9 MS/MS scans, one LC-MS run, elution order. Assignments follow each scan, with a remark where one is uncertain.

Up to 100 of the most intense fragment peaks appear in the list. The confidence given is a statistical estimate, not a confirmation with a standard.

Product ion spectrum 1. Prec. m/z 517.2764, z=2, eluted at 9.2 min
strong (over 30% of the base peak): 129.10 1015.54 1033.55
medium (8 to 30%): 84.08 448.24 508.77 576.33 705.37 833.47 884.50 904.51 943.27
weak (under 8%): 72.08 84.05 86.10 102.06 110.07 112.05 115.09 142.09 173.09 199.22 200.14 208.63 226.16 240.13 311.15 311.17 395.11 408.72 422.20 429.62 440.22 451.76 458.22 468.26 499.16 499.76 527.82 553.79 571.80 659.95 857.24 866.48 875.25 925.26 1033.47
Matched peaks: 448.24 y4 | 576.33 y5 +K | 705.37 y6 +E | 833.47 y7 +K | 904.51 y8 +A | 458.22 b4 | 884.50 b8 | 408.72 y7-17^2 | 311.17 b3-18 | 440.22 b4-18 | 866.48 b8-18 | 102.06 a1 | 173.09 a2 | 1033.55 precursor | 84.05 Imm-E-18 | 84.08 Imm-K-17
Rank 1: EAKEKARAM
Certainty: confident
Calculated monoisotopic mass: 1032.5386 Da
Matched intensity: 46%
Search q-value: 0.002
Neutral mass: 1032.538 Da

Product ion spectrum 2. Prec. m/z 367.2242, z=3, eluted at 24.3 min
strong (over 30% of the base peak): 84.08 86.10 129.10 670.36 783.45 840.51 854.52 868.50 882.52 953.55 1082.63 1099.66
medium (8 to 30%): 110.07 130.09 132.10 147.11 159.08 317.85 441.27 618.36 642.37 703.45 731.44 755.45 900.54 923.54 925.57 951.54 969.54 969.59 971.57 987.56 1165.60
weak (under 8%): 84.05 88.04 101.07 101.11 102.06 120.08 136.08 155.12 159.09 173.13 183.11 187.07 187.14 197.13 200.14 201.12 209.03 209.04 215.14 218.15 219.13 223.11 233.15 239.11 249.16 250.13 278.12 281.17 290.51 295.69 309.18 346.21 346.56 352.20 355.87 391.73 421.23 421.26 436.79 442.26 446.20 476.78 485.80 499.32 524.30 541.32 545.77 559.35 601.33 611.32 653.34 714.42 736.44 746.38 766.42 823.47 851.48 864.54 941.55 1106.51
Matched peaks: 147.11 y1 +K | 218.15 y2 +A | 559.35 y5 +ELV | 541.32 b4 | 670.36 b5 +E | 783.45 b6 +L | 882.52 b7 +V | 953.55 b8 +A | 129.10 y1-18 | 130.09 y1-17 | 200.14 y2-18 | 201.12 y2-17 | 524.30 b4-17 | 653.34 b5-17 | 766.42 b6-17 | 642.37 a5 | 755.45 a6 | 854.52 a7 | 1099.66 precursor | 84.05 Imm-E-18 | 84.08 Imm-K-17 | 86.10 Imm-L/I | 101.11 Imm-K | 102.06 Imm-E
Rank 1: RRVEELVAK
Certainty: confident
Calculated monoisotopic mass: 1098.6509 Da
Matched intensity: 52%
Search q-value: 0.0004
Neutral mass: 1098.651 Da

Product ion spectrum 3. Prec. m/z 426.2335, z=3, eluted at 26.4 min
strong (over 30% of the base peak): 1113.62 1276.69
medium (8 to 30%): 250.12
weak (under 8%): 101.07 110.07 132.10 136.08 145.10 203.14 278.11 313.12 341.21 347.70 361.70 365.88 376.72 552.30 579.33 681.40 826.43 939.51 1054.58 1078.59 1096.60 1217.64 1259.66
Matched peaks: 579.33 y4 | 826.43 b6 | 939.51 b7 +L | 552.30 b4-17 | 1078.59 b8-17 | 1276.69 precursor | 101.07 Imm-Q | 136.08 Imm-Y
Rank 1: RRQQEQLRY
Certainty: fairly confident
Calculated monoisotopic mass: 1275.6796 Da
Matched intensity: 49%
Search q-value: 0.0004
Neutral mass: 1275.679 Da

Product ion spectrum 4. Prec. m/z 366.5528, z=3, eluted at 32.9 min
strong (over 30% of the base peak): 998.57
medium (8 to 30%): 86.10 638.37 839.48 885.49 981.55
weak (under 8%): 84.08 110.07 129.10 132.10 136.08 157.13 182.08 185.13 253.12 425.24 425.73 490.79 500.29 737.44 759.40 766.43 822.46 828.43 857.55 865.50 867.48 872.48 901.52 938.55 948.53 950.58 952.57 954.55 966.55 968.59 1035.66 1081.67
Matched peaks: 132.10 y1 +I | 901.52 y7 | 998.57 y8 +P | 737.44 b6 | 865.50 b7 +Q | 966.55 b8 +T | 981.55 y8-17 | 490.79 y8-18^2 | 948.53 b8-18 | 938.55 a8 | 638.37 int(PLRRD) | 766.43 int(PLRRDQ) | 86.10 Imm-L/I
Rank 1: VPLRRDQTI
Certainty: confident
Calculated monoisotopic mass: 1096.6353 Da
Matched intensity: 67%
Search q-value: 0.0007
Neutral mass: 1096.637 Da

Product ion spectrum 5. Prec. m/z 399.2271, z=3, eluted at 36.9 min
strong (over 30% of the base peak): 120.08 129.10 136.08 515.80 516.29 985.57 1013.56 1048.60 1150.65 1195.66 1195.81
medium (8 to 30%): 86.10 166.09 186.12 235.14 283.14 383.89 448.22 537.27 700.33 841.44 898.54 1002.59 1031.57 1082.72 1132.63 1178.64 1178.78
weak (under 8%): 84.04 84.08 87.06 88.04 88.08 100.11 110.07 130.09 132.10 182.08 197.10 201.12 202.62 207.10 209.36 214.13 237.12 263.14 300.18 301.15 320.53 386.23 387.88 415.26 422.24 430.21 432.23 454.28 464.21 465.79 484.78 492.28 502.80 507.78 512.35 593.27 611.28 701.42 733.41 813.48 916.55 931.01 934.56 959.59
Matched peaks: 166.09 y1 +F | 214.13 b2 +GR | 432.23 b4 +AF | 701.42 b6 +IR | 415.26 b7^2 +K | 916.55 b8 +S | 515.80 b9^2 +N | 197.10 b2-17 | 898.54 b8-18 | 1013.56 b9-17 | 1195.66 precursor | 84.08 Imm-K-17 | 86.10 Imm-L/I | 87.06 Imm-N | 120.08 Imm-F
Rank 1: GRAFIRKSNF
Certainty: confident
Calculated monoisotopic mass: 1194.6622 Da
Matched intensity: 29%
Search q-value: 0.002
Neutral mass: 1194.659 Da

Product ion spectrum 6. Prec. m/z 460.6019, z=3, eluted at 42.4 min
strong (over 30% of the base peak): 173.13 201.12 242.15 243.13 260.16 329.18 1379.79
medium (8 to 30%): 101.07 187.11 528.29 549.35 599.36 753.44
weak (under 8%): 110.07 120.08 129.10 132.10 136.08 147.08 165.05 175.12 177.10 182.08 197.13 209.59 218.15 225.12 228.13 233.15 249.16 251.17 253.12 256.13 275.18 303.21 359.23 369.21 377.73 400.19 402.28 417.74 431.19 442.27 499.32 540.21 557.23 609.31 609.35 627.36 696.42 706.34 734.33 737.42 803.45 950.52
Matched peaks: 175.12 y1 +R | 303.21 y2 +K | 402.28 y3 +V | 549.35 y4 +F | 275.18 y4^2 | 696.42 y5 +F | 753.44 y6 +G | 400.19 b4 | 528.29 b5 +K | 627.36 b6 +V | 609.35 b6-18 | 599.36 a6 | 1379.79 precursor | 120.08 Imm-F
Rank 1: GRADKVGFFVKR
Certainty: fairly confident
Calculated monoisotopic mass: 1378.7834 Da
Matched intensity: 23%
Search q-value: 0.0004
Neutral mass: 1378.784 Da

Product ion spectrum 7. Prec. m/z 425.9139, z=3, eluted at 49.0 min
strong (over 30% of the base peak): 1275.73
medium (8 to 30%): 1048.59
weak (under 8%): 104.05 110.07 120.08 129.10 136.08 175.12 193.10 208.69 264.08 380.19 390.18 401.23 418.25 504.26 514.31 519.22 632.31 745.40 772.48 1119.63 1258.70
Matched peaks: 175.12 y1 +R | 418.25 y3 +SR | 772.48 y6 +QLI | 1048.59 y8 +FE | 504.26 b4 | 632.31 b5 +Q | 745.40 b6 +L | 401.23 y3-17 | 514.31 y4-17 | 1275.73 precursor | 120.08 Imm-F
Rank 1: ARFEQLISRR
Certainty: confident
Calculated monoisotopic mass: 1274.7208 Da
Matched intensity: 82%
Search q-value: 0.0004
Neutral mass: 1274.720 Da

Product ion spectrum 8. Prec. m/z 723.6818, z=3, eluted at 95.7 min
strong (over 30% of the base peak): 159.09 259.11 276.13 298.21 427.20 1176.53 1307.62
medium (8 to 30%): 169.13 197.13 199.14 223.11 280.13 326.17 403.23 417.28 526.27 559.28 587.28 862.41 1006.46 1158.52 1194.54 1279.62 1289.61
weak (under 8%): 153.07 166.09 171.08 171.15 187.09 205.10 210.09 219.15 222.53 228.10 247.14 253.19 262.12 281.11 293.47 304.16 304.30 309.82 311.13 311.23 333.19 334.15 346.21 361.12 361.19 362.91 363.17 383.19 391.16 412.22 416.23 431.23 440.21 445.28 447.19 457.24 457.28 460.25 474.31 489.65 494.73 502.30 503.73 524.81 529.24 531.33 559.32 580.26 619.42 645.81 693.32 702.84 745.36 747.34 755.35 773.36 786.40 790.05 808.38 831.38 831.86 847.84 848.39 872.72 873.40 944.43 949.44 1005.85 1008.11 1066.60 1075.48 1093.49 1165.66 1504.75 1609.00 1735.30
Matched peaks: 276.13 y2 +WA | 862.41 y8 | 559.28 b5 | 747.34 b7 +GM | 848.39 b8 +T | 949.44 b9 +T | 1006.46 b10 +G | 503.73 b10^2 | 1093.49 b11 +S | 1194.54 b12 +T | 1307.62 b13 +L | 702.84 b14^2 +P | 494.73 b10-18^2 | 1075.48 b11-18 | 1176.53 b12-18 | 1289.61 b13-18 | 808.38 b16-17^2 | 1279.62 a13 | 169.13 int(PV-28) | 197.13 int(PV) | 205.10 int(GF) | 262.12 int(GGF) | 326.17 int(PVE) | 334.15 int(FW) | 383.19 int(PVEG) | 391.16 int(GMTT) | 440.21 int(PVEGG) | 587.28 int(PVEGGF) | 159.09 Imm-W
Rank 1: LSDRSGMTTGSTLPVEGGFWA
Certainty: confident
Calculated monoisotopic mass: 2168.0208 Da
Matched intensity: 56%
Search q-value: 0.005
Neutral mass: 2168.024 Da

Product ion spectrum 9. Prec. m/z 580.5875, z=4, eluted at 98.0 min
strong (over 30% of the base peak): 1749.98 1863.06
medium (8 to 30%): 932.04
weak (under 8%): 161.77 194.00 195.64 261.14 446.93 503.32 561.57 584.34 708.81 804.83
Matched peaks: 1749.98 b17 | 1863.06 b18 +L | 932.04 b18^2
Rank 1: IQKSPKGRAVSAIQDIGLPLVE
Certainty: tentative
Neutral mass: 2318.321 Da

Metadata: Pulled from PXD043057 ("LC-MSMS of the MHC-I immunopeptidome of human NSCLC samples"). Species: Homo sapiens. Sample conditions: material: lung tumor tissue; clinical group: non-small cell lung carcinoma; extract: MHC class I immunoprecipitation (W6/32), eluted peptides. The peptides under study were measured in the absence of a protease digestion step. Measured on orbitrap.